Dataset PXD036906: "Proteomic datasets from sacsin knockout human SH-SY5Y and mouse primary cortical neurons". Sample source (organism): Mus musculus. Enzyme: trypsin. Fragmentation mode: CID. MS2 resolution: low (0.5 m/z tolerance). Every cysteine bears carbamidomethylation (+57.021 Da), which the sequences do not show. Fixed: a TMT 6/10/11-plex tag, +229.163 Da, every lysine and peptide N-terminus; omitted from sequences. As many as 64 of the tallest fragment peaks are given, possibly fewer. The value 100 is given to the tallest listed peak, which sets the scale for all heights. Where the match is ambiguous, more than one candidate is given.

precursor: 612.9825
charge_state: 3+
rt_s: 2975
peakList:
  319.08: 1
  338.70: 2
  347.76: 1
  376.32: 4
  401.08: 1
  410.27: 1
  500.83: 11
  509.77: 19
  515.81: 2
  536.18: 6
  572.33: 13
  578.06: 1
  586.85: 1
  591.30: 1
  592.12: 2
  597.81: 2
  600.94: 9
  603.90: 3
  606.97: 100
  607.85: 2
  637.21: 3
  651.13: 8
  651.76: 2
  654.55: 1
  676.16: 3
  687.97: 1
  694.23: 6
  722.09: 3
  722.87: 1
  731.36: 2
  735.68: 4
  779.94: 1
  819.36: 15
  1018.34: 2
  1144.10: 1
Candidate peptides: {"DCNSLPGGLGTCK": 0.90}
Molecular formula: C70[13C]8H131N19[15N]2O25S2; Theoretical neutral mass: 1835.9275 Da; Error: -1.0 ppm; Explained intensity: 85%; Bond coverage: 5 of 12; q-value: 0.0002; Precursor neutral mass: 1835.926 Da; Order taken from the database: D1-L5, P6-L9
Fragment assignments: 376.32 (y1) | 536.18 (y2) | 637.21 (y3) | 694.23 (y4) | 509.77 (y8²⁺) | 819.36 (b5) | 572.33 (b9²⁺) | 651.13 (b11²⁺) | 731.36 (b12²⁺) | 676.16 (y4-H2O) | 500.83 (y8-H2O²⁺) | 722.09 (b12-H2O²⁺) | 600.94 (b10²⁺ or y10-H2O²⁺) | 606.97 (precursor-H2O³⁺)